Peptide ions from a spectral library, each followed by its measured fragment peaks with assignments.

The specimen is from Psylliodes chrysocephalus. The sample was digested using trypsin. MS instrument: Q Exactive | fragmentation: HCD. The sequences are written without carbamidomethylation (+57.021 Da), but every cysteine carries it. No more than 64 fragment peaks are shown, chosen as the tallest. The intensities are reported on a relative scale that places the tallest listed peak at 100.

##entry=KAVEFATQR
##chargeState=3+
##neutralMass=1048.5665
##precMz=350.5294
# m/z	RelativeIntensity	Ion
120.081	100.0	immonium F
86.097	31.2
404.225	23.3	y3
84.081	22.9	immonium K-NH3
233.165	21.3
395.700	20.1
129.102	19.6
275.207	15.4
173.092	14.6	int. AT
201.087	13.5
175.120	12.3	y1
102.055	10.7	immonium E
590.312	10.5
475.261	9.5	y4
303.176	9.2	y2
428.253	8.6	b4
157.133	8.1
575.320	8.0	b5
457.249	7.8	y4-H2O
452.241	7.5	y8-H2O^2
185.128	7.0
719.350	6.9
461.268	6.6
147.113	5.6
185.165	5.5
261.159	5.5
84.045	4.8	immonium E-H2O
338.850	4.5
299.207	4.3	b3
171.112	4.0	int. AV
110.072	2.6
790.392	2.5
155.082	2.5	int. AT-H2O
130.086	2.4
143.118	2.4	int. AV-CO
604.318	2.2	y5-H2O
487.361	2.2
286.151	2.0	y2-NH3
410.238	2.0	b4-H2O
342.173	2.0
294.152	1.9
377.687	1.9
390.236	1.8
272.171	1.7
572.300	1.6
257.198	1.6
202.618	1.5	y3^2
231.138	1.5
360.184	1.5
332.199	1.5
305.132	1.4
116.016	1.3
229.129	1.3	y4-H2O^2
473.239	1.3
547.317	1.2
262.155	1.2
136.076	1.2
530.437	1.2
74.060	1.2	immonium T
219.827	1.1
244.129	1.1
211.336	1.1
339.522	1.1
185.146	1.0
Estimated confidence: 99%

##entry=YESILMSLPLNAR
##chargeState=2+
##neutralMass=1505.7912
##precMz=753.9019
# m/z	RelativeIntensity	Ion
272.172	100.0
901.492	35.7	y8
1014.576	29.9	y9
770.452	29.8	y7
570.336	28.8	y5
1353.648	25.5
127.087	24.1
155.081	20.0
136.076	19.0	immonium Y
293.113	17.2	b2
362.134	17.0	b3-H2O
380.145	15.1	b3
1038.491	14.4
265.118	13.5	a2
1214.696	11.5	y11
475.218	10.0	b4-H2O
1109.529	10.0
470.239	9.9
175.119	9.3	y1
683.421	8.9	y6
120.081	8.8
252.134	8.4
891.418	8.1
357.176	7.8
228.134	7.7	int. LN
201.123	7.5	int. SI
173.129	7.5	int. SI-CO
1256.596	6.4
371.208	5.9
792.351	5.7
1051.614	5.5
617.307	5.5
716.380	4.9
485.310	4.7
1127.666	4.7	y10
447.225	4.7
465.232	4.3	a4
129.102	4.0
217.134	3.9
442.246	3.8	y8-H2O^2
251.102	3.8
233.165	3.7
663.309	3.5
245.130	3.3	int. LM
493.232	3.2	b4
399.199	3.2
200.139	3.1	int. LN-CO
312.154	3.1	int. ESI-H2O
147.113	3.1
261.159	3.1
553.313	2.9	y5-NH3
314.211	2.9
212.138	2.7
296.197	2.6
1179.537	2.6
255.145	2.3
578.318	2.3
342.180	2.3
1236.569	2.3
227.175	2.2	int. IL
330.165	2.2	int. ESI
373.186	2.1
110.071	2.1
343.164	2.1
Estimated confidence: 99%

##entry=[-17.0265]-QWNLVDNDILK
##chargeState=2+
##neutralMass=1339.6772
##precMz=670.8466
# m/z	RelativeIntensity	Ion
412.161	100.0	b3
120.081	58.0
717.378	48.6	y6
816.446	46.7	y7
298.118	27.6	b2
147.113	20.0	y1
130.065	19.7
525.245	17.1	b4
283.103	15.8
260.197	13.9	y2
200.139	13.1	int. NL-CO
849.446	13.0
270.124	13.0	a2
136.076	12.5
497.249	12.4	a4
345.104	12.3	int. DND
522.303	12.2
251.150	11.6
129.102	11.5	y1-H2O
331.234	11.4
602.352	10.9	y5
218.150	10.6
102.055	9.6
579.295	9.3
444.172	8.8	int. VDND
458.187	8.8	int. DNDI
430.302	8.4
283.143	8.4
771.495	8.2
929.532	8.0	y8
441.272	8.0
130.086	7.9	y1-NH3
900.559	7.9
997.519	7.8
899.558	7.4
350.218	7.3
357.175	6.8
557.255	6.5
233.166	6.2
996.512	6.1
504.297	6.0
416.222	5.8
516.295	5.4
373.281	5.3	y3
1031.579	5.2
199.108	4.8
342.202	4.7	int. DIL
882.535	4.6
280.108	4.6	b2-H2O
228.135	4.5	int. NL
543.380	4.4
384.165	4.3	a3
470.260	4.3
229.118	4.2	int. DI
805.484	4.1
421.253	3.9
261.160	3.9
185.165	3.7
1013.636	3.6
343.161	3.6	int. NDI
488.308	3.6	y4
201.123	3.5	int. DI-CO
552.307	3.5
244.093	3.5
Estimated confidence: 99%

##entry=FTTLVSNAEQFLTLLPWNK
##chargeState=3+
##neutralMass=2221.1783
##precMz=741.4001
# m/z	RelativeIntensity	Ion
544.289	100.0	y4
698.420	65.1
349.713	29.4
871.502	27.5	y7
657.373	23.5	y5
261.156	22.3	y2
201.123	20.8
245.077	16.7
332.161	16.2	b3-H2O
472.324	16.1
575.332	14.5
503.310	13.4
601.370	13.4
984.586	13.2	y8
770.458	13.1	y6
183.149	13.0	int. LP-CO
339.203	11.6
562.330	11.2	b5
854.487	10.8	y7-NH3
463.257	10.2	b4
1302.775	10.0
1091.532	9.6	b10
276.135	9.6	int. QF
215.139	8.8	int. TL
908.560	8.8
284.139	8.7	int. PW
398.179	8.6
221.129	8.5	a2
187.145	8.5	int. TL-CO
175.120	8.4
217.082	8.3
229.118	7.7
445.246	7.6	b4-H2O
932.006	7.6
249.124	7.5	b2
543.242	7.4
1131.651	7.2	y9
527.262	7.1	y4-NH3
530.218	6.8
211.144	6.8	int. LP
371.157	6.7
447.237	6.7	y3
298.140	6.7
855.501	6.5
199.109	6.3
709.353	6.3
1238.607	6.2	b11
462.247	6.0
231.113	6.0	b2-H2O
197.129	5.9	int. TL-H2O
227.103	5.8
614.276	5.7
717.876	5.6
213.087	5.3
602.366	5.3
438.271	5.3
353.145	5.1
526.293	5.1
308.197	5.0
344.197	5.0
1006.597	4.7
891.417	4.7
251.103	4.7
176.107	4.6
Estimated confidence: 99%